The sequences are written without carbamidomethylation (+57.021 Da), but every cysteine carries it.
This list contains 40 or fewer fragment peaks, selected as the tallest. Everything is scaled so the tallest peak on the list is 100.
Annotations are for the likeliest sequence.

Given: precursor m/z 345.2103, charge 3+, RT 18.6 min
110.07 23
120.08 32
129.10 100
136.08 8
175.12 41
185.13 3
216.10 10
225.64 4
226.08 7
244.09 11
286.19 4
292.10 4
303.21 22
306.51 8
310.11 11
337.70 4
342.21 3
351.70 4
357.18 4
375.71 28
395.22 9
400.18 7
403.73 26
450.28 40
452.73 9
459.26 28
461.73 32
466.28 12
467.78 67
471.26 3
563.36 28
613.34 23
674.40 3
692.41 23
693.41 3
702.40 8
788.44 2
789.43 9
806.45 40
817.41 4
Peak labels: 175.12 is y_1 | 303.21 is y_2 | 450.28 is y_3 | 225.64 is y_3 2+ | 563.36 is y_4 | 692.41 is y_5 | 806.45 is y_6 | 403.73 is y_6 2+ | 467.78 is y_7 2+ | 342.21 is b_3 | 471.26 is b_4 | 286.19 is y_2-NH3 | 674.40 is y_5-H2O | 337.70 is y_5-H2O 2+ | 788.44 is y_6-H2O | 789.43 is y_6-NH3 | 395.22 is y_6-NH3 2+ | 459.26 is y_7-NH3 2+ | 216.10 is internal-NE-CO | 226.08 is internal-NE-H2O | 244.09 is internal-NE | 357.18 is internal-NEL | 120.08 is immonium F
First choice: VKNELFKR (confidence 99%)
PTMs: none
Precursor error: +1.0 ppm
Protein: Hydroxyacyl-coenzyme A dehydrogenase, mitochondrial (HADH, Q16836)
Residues: 126-133
Species: Homo sapiens
Order taken from the database: none

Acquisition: Sample from Homo sapiens. Sample details: extract: whole proteome; method: triplex SILAC (light/medium/heavy), basic reversed-phase fractionation, Q Exactive; silac mix: light lenalidomide 1 uM, medium lenalidomide 10 uM, heavy DMSO; fraction: 04. Peptides were produced with trypsin as the protease. Ion dissociation was performed by HCD.